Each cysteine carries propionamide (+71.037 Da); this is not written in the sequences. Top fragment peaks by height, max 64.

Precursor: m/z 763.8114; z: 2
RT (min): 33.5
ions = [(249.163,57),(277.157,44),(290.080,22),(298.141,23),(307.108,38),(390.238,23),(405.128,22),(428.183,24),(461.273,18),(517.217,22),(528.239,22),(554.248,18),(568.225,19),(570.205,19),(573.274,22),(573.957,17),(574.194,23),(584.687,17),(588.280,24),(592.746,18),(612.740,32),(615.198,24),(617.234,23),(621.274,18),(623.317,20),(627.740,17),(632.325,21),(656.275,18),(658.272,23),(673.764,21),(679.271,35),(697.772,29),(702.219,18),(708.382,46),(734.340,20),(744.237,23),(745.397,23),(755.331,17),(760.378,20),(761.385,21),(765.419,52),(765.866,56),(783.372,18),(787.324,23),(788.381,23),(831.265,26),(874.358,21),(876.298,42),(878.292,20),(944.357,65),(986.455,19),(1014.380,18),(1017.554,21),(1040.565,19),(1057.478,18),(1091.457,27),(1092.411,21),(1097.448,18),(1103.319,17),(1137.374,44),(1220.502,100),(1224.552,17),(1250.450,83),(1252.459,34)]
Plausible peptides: {"YILSCHCEECN": "almost certain, 99%"}
PTMs: only the fixed ones; Chemical formula: C62H95N17O22S3; Theoretical neutral mass: 1525.6000 Da; Explained intensity: 34%; Cleavages seen: 7 of 10; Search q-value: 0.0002; Species: Homo sapiens; Measured neutral mass: 1525.608 Da; Peptide ends: one end was not made by the enzyme
Assignments: {"b(9)": 1220.502, "y(9)": 1250.450, "a(2)": 249.163, "b(2)": 277.157, "y(8)": 1137.374, "y(6)": 876.298, "y(2)": 307.108, "b(10)(2+)": 697.772, "b(8)": 1091.457, "internal-CHCE": 615.198, "b(6)": 788.381, "b(3)": 390.238, "y(2)-NH3": 290.080, "y(10)-NH3(2+)": 673.764, "a(6)": 760.378}

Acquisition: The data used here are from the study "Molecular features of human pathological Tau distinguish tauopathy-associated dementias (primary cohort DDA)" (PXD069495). Biological source: Homo sapiens. Conditions of this sample: material: cerebral cortex; clinical group: Alzheimer disease; extract: sarkosyl-insoluble fraction. Digestion was done with trypsin. Spectra from timsTOF Pro.